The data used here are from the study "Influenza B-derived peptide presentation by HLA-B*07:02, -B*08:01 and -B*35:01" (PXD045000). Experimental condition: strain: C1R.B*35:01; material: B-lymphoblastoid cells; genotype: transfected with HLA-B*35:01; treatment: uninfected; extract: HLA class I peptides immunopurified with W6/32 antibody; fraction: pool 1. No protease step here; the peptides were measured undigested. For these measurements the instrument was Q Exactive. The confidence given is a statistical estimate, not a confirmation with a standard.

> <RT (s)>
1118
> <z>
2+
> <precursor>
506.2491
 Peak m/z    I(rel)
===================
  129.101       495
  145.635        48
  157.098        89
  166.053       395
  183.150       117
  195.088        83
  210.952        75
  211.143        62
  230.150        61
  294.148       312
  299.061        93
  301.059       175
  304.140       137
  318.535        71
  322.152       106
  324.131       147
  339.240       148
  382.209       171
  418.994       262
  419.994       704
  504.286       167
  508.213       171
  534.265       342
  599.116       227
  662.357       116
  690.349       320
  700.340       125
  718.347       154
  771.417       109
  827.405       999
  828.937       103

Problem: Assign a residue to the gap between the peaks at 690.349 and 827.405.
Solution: Between the peaks lies a gap of 137.056, matching histidine (H), for which the residue mass is 137.059.

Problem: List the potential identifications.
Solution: SPHGEPIKM(ox)
Confidence: 90%

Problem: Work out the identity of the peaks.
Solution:
157.10  a2
166.05  y1
183.15  int. PI-CO
195.09  int. HG
211.14  int. PI
230.15  y2-CH4SO
294.15  y2
304.14  b3-H2O
322.15  b3
324.13  int. HGE
339.24  int. PIK
504.29  y4
508.21  b5
690.35  y6
700.34  b7-H2O
718.35  b7
827.41  y7